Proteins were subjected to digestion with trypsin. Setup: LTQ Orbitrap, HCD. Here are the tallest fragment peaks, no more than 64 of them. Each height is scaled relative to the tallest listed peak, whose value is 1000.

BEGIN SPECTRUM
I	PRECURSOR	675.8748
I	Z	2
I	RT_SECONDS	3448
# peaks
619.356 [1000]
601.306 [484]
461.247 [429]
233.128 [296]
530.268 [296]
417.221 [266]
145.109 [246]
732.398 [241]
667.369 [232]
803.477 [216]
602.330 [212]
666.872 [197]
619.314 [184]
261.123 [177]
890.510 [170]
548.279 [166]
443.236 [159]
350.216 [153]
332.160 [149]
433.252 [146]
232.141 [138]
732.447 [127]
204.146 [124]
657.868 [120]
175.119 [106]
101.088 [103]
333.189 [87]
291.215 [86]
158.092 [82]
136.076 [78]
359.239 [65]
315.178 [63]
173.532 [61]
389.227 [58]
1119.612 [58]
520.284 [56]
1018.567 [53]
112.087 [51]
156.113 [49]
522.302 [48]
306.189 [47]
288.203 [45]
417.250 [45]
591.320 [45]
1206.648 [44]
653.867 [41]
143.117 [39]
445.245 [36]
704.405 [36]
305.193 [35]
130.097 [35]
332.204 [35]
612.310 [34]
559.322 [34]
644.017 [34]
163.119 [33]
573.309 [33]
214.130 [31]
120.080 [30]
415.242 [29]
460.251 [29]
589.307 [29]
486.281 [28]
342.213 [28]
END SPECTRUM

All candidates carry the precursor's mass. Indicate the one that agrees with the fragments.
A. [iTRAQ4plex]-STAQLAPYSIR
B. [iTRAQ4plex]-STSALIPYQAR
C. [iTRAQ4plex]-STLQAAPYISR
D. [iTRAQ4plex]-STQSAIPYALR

Answer: D ([iTRAQ4plex]-STQSAIPYALR).

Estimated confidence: 0.99
Fragment matches: 619.356: y5; 601.306: b5-18; 461.247: b3; 233.128: internal PY-28; 530.268: b4-18; 145.109: intact tag; 732.398: b6; 667.369: prec-17^2+; 803.477: y7; 602.330: y5-17; 666.872: prec-18^2+; 619.314: b5; 261.123: internal PY; 890.510: y8; 548.279: b4; 443.236: b3-18; 332.160: internal PYA; 433.252: a3; 232.141: b1; 732.447: y6; 204.146: a1; 175.119: y1; 333.189: b2; 158.092: y1-17; 136.076: immonium Y; 359.239: y3; 315.178: b2-18; 1119.612: y10; 520.284: a4; 1018.567: y9; 112.087: immonium R-17; 522.302: y4; 288.203: y2; 591.320: a5; 445.245: internal AIPY; 704.405: a6; 305.193: a2; 342.213: y3-17